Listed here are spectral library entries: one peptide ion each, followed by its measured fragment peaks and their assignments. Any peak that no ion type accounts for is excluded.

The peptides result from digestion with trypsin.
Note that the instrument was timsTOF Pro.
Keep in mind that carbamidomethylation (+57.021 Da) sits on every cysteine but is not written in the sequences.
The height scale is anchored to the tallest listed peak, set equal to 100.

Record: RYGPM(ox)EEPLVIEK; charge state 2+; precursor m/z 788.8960
756.903 / 100% p-64^2+; 488.302 / 58% y4; 488.713 / 43% b8^2+; 879.355 / 41% b7; 750.318 / 32% b6; 594.789 / 23% b10^2+
258.142 / 18% y2-18; 815.367 / 18% b7-64; 1430.689 / 16% b12; 1301.648 / 15% b11
Match probability: 0.99